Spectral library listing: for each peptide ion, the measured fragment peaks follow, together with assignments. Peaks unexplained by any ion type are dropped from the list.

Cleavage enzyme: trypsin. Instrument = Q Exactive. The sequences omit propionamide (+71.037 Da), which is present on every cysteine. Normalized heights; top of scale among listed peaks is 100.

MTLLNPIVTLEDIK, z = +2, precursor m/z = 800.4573
104.053, 9.3% = M immonium
129.102, 4.9% = y1-H2O
147.113, 8.3% = y1
183.149, 12.1% = PI-CO internal
187.144, 9.8% = TL-CO internal
197.129, 4.2% = TL-H2O internal
199.181, 14.2% = LL-CO internal
205.101, 15.7% = a2
211.144, 13.4% = PI internal
215.085, 68.7% = b2-H2O
215.138, 17.4% = TL internal
227.175, 13.1% = LL internal
228.135, 9.8% = LN internal
233.096, 36.0% = b2
260.197, 15.3% = y2
310.213, 14.1% = PIV internal
325.187, 13.1% = LNP internal
328.169, 99.0% = b3-H2O
341.219, 11.6% = LLN internal
346.180, 37.8% = b3
358.161, 4.3% = LED internal
375.224, 8.2% = y3
411.261, 10.0% = PIVT internal
424.255, 9.2% = NPIV internal
431.269, 10.0% = a4
442.267, 4.1% = TLLN internal
459.207, 6.8% = TLED internal
459.266, 7.5% = b4
504.267, 12.7% = y4
514.306, 8.0% = y9^2+
556.279, 4.0% = b5-NH3
573.306, 6.1% = b5
617.351, 12.5% = y5
653.389, 7.8% = PIVTLE internal
718.399, 32.3% = y6
817.468, 25.3% = y7
930.552, 8.6% = y8
1027.605, 100.0% = y9
1141.648, 38.2% = y10
1254.733, 12.4% = y11
Chance of being right: 0.99

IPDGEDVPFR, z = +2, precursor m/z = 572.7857
102.056, 19.1% = E immonium
120.081, 60.5% = F immonium
158.092, 17.2% = y1-NH3
175.119, 83.6% = y1
183.149, 15.8% = a2
211.144, 9.2% = b2
399.154, 10.3% = PDGE internal
419.241, 50.7% = y3
514.181, 15.5% = PDGED internal
516.244, 73.4% = y9^2+
518.311, 56.4% = y4
633.337, 27.9% = y5
819.400, 71.6% = y7
934.428, 100.0% = y8
1031.478, 39.5% = y9
Chance of being right: 0.99

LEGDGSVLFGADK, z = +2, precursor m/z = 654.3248
102.056, 16.4% = E immonium
120.081, 19.5% = F immonium
129.103, 18.8% = y1-H2O
130.086, 7.4% = y1-NH3
147.113, 14.8% = y1
215.139, 100.0% = a2
243.134, 44.5% = b2
244.133, 8.2% = y2-H2O
262.140, 11.9% = y2
300.157, 5.6% = b3
333.178, 7.2% = y3
390.199, 38.1% = y4
391.160, 5.1% = FGAD internal
537.268, 38.1% = y5
650.352, 32.8% = y6
749.420, 11.9% = y7
836.449, 6.7% = y8
893.474, 20.1% = y9
1008.499, 6.2% = y10
1047.510, 5.7% = y11-H2O
1065.522, 50.5% = y11
1176.554, 6.2% = y12-H2O
1194.567, 11.8% = y12
Chance of being right: 0.90

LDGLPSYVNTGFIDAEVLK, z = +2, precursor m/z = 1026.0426
120.081, 16.8% = F immonium
129.102, 13.0% = y1-H2O
130.087, 5.9% = y1-NH3
136.076, 21.8% = Y immonium
147.113, 12.1% = y1
157.097, 6.5% = PS-CO internal
167.082, 9.6% = PS-H2O internal
183.149, 7.6% = LP-CO internal
185.092, 17.6% = PS internal
201.124, 8.4% = a2
211.145, 4.6% = LP internal
213.160, 4.6% = VL internal
229.118, 29.0% = b2
258.146, 6.5% = a3
260.197, 12.1% = y2
286.140, 100.0% = b3
330.145, 18.2% = PSY-H2O internal
348.156, 27.8% = PSY internal
359.268, 6.4% = y3
371.230, 31.1% = a4
399.227, 6.2% = b4
419.229, 12.5% = TGFI internal
447.222, 13.3% = PSYV internal
488.308, 5.1% = y4
559.346, 17.8% = y5
662.316, 4.5% = PSYVNT internal
674.375, 13.2% = y6
787.466, 9.6% = y7
817.931, 4.8% = y15-H2O^2+
818.423, 8.1% = y15-NH3^2+
826.930, 18.4% = y15^2+
934.530, 7.2% = y8
991.550, 24.6% = y9
1092.597, 17.0% = y10
1189.620, 6.1% = y11-NH3
1206.638, 36.5% = y11
1305.711, 20.0% = y12
1468.774, 9.2% = y13
1555.812, 7.8% = y14
1652.860, 32.5% = y15
Chance of being right: 0.99

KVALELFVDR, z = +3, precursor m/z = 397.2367
102.055, 10.0% = E immonium
112.087, 3.0% = R-NH3 immonium
120.081, 100.0% = F immonium
157.134, 4.5% = AL-CO internal
158.092, 5.7% = y1-NH3
171.113, 2.2% = VA internal
175.119, 44.4% = y1
185.129, 5.6% = AL internal
195.112, 4.5% = y3^2+
200.176, 4.3% = a2
215.104, 1.8% = VD internal
219.150, 9.2% = FV-CO internal
233.166, 4.4% = LF-CO internal
243.134, 2.3% = LE internal
247.145, 2.2% = FV internal
261.161, 2.1% = LF internal
268.646, 2.3% = y4^2+
273.120, 10.2% = y2-NH3
281.196, 2.5% = b3-H2O
284.198, 2.1% = VAL internal
290.146, 20.0% = y2
299.209, 4.4% = b3
314.171, 6.3% = ALE internal
372.188, 3.7% = y3-NH3
384.299, 4.9% = a4
389.215, 50.6% = y3
412.292, 9.4% = b4
427.257, 2.8% = ALEL internal
513.340, 8.3% = a5
523.325, 4.5% = b5-H2O
536.284, 46.6% = y4
541.336, 13.2% = b5
626.422, 3.8% = a6
649.369, 7.9% = y5
654.421, 6.4% = b6
Chance of being right: 0.99